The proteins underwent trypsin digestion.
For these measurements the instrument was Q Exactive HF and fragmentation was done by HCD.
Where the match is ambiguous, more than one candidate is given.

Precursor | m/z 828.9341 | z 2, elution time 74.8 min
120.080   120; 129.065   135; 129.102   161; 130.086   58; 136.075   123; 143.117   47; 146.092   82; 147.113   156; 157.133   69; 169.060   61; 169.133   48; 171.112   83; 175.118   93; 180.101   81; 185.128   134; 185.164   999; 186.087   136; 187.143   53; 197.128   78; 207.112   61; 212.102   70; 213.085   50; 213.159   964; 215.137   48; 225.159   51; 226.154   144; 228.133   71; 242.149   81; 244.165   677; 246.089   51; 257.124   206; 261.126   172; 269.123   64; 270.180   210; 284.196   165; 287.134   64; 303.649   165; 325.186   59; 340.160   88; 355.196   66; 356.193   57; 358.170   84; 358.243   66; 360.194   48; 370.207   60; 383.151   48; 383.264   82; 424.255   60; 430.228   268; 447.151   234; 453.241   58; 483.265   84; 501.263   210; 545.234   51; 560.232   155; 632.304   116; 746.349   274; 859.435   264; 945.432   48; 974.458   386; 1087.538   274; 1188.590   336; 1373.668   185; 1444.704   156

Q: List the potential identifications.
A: VLAGQTLDINMAGEPK
Assignment confidence: 0.99

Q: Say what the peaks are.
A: 185.164 a2, 213.159 b2, 244.165 y2, 974.458 y9, 1188.590 y11, 746.349 y7, 1087.538 y10, 430.228 y4, 859.435 y8, 501.263 y5, 257.124 AGQ internal, 1373.668 y13, 284.196 b3, 129.102 y1-H2O, 147.113 y1, 1444.704 y14, 226.154 y2-H2O, 186.087 GQ internal, 129.065 AG internal, 185.128 LA internal, 632.304 y6, 358.170 AGQT internal, 242.149 LAG internal, 197.128 TL-H2O internal, 228.133 IN internal, 157.133 LA-CO internal, 355.196 y3-H2O, 269.123 GQT-H2O internal, 287.134 GQT internal, 370.207 LAGQ internal, 130.086 y1-NH3, 187.143 TL-CO internal, 246.089 NM internal, 215.137 TL internal

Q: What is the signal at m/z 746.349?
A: m/z 746.349 is assigned as y7, that is, the last 7 residues (NMAGEPK), charge 1+.